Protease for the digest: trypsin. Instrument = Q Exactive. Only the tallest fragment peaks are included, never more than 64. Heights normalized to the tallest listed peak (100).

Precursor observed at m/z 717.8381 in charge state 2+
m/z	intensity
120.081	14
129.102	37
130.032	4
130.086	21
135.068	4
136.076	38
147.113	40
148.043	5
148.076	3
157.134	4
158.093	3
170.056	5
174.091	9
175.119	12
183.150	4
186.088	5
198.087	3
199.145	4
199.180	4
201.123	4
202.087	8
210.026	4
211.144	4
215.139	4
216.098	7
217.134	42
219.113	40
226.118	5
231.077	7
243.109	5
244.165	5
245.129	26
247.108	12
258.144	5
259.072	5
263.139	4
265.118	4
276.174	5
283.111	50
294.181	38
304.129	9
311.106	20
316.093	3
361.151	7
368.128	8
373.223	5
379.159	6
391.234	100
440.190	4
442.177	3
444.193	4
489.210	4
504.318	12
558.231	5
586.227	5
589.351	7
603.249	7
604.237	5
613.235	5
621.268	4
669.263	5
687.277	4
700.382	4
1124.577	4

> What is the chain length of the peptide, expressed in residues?
12 residues.

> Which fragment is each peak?
* 120.081 = imm(F)
* 129.102 = y1-H2O
* 130.086 = y1-NH3
* 136.076 = imm(Y)
* 147.113 = y1
* 158.093 = int. GQ-CO
* 183.150 = int. IP-CO
* 186.088 = int. GQ
* 198.087 = int. NT-H2O
* 211.144 = int. IP
* 216.098 = int. NT
* 217.134 = int. PF-CO
* 243.109 = int. QN
* 245.129 = int. PF
* 247.108 = b2-CH4SO
* 265.118 = int. TY
* 283.111 = a2
* 294.181 = y2
* 304.129 = b3-CH4SO
* 311.106 = b2
* 361.151 = b4-CH4SO
* 368.128 = b3
* 373.223 = y3-H2O
* 379.159 = int. NTY
* 391.234 = y3
* 489.210 = b5-CH4SO
* 504.318 = y4
* 603.249 = b6-CH4SO
* 1124.577 = y10

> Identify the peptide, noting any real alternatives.
M(+15.99)YGGQNTYIPFK (prob. 0.99)

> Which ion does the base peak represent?
The peak at m/z 391.234 is assigned to y3, which represents the last 3 residues (PFK), charge 1+.